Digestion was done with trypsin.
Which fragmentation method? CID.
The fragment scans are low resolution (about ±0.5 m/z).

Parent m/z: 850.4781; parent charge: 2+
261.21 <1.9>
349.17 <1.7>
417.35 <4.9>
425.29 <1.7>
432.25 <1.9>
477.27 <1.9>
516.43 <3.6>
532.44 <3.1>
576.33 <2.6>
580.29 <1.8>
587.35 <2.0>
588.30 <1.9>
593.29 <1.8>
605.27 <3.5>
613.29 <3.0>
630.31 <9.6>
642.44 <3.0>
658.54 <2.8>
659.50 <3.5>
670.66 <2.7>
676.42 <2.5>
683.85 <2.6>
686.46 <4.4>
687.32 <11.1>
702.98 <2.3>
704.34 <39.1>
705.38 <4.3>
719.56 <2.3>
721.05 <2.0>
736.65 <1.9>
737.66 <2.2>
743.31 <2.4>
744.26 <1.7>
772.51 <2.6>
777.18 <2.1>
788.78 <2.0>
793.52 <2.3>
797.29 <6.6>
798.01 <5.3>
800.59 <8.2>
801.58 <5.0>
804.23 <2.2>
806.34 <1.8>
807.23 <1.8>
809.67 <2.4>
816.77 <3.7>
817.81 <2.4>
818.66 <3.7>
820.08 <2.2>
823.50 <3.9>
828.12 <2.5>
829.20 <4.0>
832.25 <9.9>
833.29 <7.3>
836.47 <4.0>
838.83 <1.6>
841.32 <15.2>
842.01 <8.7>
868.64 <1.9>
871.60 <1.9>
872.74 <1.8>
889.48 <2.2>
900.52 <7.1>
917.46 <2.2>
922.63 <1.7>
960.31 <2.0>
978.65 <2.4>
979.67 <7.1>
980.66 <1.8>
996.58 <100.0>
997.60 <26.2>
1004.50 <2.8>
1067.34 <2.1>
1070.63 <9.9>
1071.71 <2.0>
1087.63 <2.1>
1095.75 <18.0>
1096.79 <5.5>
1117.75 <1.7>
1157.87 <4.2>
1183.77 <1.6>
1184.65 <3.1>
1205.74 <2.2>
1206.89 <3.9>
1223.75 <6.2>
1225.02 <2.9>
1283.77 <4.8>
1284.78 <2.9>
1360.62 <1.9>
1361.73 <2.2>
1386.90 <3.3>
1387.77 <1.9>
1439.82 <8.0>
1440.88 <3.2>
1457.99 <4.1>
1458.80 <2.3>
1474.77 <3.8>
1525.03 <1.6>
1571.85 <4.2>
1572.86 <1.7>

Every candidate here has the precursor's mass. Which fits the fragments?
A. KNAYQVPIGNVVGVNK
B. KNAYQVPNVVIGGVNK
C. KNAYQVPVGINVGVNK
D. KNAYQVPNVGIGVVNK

Answer: C

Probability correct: 0.99
Assignments:
* 261.21 = y2
* 417.35 = y4
* 516.43 = y5
* 630.31 = y6
* 800.59 = y8
* 996.58 = y10
* 1095.75 = y11
* 1223.75 = y12
* 1386.90 = y13
* 1457.99 = y14
* 1571.85 = y15
* 605.27 = b5
* 704.34 = b6
* 900.52 = b8
* 1070.63 = b10
* 1184.65 = b11
* 1283.77 = b12
* 1439.82 = b14
* 613.29 = y6-NH3
* 978.65 = y10-H2O
* 979.67 = y10-NH3
* 1205.74 = y12-H2O
* 587.35 = b5-H2O
* 686.46 = b6-H2O
* 687.32 = b6-NH3
* 676.42 = a6
* 841.32 = parent-H2O++
* 705.38 = b6 isotope
* 980.66 = y10-NH3 isotope
* 997.60 = y10 isotope
* 1071.71 = b10 isotope
* 1096.79 = y11 isotope
* 1284.78 = b12 isotope
* 1387.77 = y13 isotope
* 1458.80 = y14 isotope
* 1572.86 = y15 isotope